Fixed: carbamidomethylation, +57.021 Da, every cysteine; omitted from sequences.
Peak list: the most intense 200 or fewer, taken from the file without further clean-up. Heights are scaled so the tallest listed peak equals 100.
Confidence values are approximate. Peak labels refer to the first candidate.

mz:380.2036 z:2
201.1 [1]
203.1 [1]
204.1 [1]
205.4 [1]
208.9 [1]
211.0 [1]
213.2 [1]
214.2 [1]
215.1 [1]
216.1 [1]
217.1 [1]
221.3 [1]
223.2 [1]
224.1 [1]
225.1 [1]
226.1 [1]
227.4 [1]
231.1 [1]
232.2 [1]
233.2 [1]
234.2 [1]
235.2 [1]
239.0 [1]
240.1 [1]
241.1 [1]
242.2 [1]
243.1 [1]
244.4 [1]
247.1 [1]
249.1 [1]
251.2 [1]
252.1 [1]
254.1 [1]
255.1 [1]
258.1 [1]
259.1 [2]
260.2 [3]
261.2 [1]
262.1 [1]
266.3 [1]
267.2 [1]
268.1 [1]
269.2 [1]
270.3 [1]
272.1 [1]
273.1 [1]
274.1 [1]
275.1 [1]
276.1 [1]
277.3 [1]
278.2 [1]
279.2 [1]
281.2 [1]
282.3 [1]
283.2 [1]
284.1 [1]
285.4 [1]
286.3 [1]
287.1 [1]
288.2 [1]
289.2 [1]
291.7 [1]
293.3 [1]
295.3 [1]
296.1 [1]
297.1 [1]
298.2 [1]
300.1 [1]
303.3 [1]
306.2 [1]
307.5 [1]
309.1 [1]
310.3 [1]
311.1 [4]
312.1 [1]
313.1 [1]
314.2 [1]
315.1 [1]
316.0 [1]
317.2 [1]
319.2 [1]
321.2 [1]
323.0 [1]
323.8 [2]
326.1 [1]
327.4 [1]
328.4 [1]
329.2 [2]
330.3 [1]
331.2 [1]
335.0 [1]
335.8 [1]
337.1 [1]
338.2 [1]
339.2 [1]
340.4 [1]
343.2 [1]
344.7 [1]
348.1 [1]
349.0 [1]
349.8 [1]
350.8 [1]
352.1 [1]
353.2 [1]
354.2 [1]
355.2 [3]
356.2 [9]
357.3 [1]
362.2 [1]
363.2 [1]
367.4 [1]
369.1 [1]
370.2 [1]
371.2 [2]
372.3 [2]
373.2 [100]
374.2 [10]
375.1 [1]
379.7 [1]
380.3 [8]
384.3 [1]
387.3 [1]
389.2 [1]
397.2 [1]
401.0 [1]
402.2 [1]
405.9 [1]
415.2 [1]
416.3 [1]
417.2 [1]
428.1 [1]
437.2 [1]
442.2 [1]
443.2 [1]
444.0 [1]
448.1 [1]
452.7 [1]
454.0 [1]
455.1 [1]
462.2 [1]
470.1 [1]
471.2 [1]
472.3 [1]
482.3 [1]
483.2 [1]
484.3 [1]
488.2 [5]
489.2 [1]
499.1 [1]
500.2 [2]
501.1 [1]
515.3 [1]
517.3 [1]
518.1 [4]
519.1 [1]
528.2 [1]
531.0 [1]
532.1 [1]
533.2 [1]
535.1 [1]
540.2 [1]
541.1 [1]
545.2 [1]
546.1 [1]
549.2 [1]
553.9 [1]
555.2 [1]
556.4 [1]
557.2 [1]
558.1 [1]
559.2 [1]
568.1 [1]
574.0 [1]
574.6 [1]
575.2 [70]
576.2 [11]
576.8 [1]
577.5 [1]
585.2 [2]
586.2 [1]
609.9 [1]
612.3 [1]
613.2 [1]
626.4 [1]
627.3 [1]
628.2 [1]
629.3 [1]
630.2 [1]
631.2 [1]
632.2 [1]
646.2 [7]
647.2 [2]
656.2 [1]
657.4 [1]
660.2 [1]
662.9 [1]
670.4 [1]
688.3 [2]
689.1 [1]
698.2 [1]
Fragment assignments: 259.1 = y2-NH3 | 355.2 = y3-H2O | 356.2 = y3-NH3 | 357.3 = y3-NH3 isotope | 373.2 = y3 | 374.2 = y3 isotope | 488.2 = y4 | 489.2 = y4 isotope | 575.2 = y5 | 576.2 = y5 isotope | 585.2 = b6 | 586.2 = b6 isotope
Sequence: AISDPTR
Confidence: 0.50
Alternative assignments: ALSDPTR (prob. 0.50)
These differ only by I and L, which have the same mass.

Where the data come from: Derived from Bacillus subtilis subsp. subtilis NCIB 3610 = ATCC 6051 = DSM 10. Conditions of this sample: strain: NCIB 3610; material: pellicle biofilm cells; time: 32 h. Digested with trypsin. The method of fragmentation was HCD. Expect fragment mass errors of up to 0.5 m/z.